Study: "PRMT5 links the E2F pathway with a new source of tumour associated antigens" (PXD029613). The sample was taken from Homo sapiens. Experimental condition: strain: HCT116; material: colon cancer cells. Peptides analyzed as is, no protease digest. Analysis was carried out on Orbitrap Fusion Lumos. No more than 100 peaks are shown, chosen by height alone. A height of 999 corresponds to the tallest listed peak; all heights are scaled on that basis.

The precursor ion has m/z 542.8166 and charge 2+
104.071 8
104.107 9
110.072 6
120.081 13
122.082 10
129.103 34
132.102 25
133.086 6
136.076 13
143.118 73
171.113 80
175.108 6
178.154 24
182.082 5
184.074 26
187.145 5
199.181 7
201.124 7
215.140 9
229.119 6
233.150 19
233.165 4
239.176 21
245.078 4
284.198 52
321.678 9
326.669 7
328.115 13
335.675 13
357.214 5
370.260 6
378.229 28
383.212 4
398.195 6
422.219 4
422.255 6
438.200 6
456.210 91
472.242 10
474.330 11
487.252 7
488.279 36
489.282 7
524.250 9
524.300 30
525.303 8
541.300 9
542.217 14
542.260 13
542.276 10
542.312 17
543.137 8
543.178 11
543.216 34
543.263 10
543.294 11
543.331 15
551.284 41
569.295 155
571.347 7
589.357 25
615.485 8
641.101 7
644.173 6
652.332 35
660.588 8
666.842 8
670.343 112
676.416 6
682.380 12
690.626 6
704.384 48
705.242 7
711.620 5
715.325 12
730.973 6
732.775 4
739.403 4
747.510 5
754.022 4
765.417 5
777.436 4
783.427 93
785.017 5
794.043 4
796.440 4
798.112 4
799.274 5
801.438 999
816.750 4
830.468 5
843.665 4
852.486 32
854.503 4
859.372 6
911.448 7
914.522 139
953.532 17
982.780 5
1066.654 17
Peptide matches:
  GLLPDDKLTL, probability 99%
Modified residues: none
Elemental formula: C49H85N11O16
Mass error: +1.0 ppm
Explained intensity: 71%
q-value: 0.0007
Measured neutral mass: 1083.619 Da
Order not shown by the fragments: G1-L2
Annotated peaks:
| m/z | ion |
|---|---|
| 132.102 | y1 |
| 143.118 | a2 |
| 171.113 | b2 |
| 215.140 | y2-H2O |
| 233.150 | y2 |
| 284.198 | b3 |
| 328.115 | internal-PDD |
| 357.214 | internal-DKL |
| 456.210 | internal-PDDK |
| 472.242 | internal-DDKL |
| 474.330 | y4 |
| 569.295 | internal-PDDKL |
| 571.347 | y5-H2O |
| 589.357 | y5 |
| 670.343 | internal-PDDKLT |
| 704.384 | y6 |
| 739.403 | b7 |
| 783.427 | y7-H2O |
| 801.438 | y7 |
| 852.486 | b8 |
| 914.522 | y8 |
| 953.532 | b9 |